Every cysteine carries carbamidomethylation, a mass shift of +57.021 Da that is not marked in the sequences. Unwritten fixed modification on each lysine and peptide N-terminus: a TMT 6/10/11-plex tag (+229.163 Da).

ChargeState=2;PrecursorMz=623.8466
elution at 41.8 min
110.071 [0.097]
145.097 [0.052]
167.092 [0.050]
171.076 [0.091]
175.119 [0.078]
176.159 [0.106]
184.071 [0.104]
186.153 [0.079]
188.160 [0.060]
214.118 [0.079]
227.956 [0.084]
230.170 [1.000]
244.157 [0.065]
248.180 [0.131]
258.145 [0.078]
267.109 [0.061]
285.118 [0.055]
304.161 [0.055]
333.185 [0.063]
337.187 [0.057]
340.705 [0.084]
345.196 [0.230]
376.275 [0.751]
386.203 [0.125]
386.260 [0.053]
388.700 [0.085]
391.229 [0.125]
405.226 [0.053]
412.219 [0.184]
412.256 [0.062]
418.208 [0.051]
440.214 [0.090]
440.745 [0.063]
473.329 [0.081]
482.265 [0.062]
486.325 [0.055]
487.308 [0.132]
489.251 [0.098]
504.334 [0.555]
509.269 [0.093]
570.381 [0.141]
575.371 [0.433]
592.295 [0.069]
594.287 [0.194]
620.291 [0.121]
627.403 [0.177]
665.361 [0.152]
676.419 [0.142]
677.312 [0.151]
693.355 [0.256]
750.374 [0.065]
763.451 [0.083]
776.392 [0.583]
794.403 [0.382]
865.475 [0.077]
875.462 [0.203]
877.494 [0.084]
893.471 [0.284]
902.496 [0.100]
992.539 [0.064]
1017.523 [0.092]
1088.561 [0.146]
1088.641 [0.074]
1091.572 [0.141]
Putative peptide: DGSMGPPK
ID confidence: 0.99
Modifications: only the fixed ones | Formula: C48[13C]8H93N11[15N]2O16S | Error: -0.5 ppm | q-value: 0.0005 | Stretches of unproven order: G2-S3
Identified fragments: 230.170 = intact tag; 376.275 = y1; 345.196 = b1; 627.403 = y4; 677.312 = b5; 570.381 = y3; 620.291 = b4; 902.496 = y7; 489.251 = b3; 473.329 = y2; 592.295 = a4

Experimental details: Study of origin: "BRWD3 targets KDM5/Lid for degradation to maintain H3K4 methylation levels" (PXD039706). The sample originates from Drosophila melanogaster. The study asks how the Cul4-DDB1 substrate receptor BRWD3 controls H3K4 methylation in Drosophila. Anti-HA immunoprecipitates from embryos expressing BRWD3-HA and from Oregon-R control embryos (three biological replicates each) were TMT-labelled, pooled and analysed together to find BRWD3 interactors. Conditions of this sample: material: embryos; time: 18-24 h after egg laying; extract: anti-HA immunoprecipitation; mixed conditions: BRWD3-HA IP and Oregon-R control IP, 3 replicates each. Digested with trypsin. Spectra from Orbitrap Fusion, fragmentation method HCD.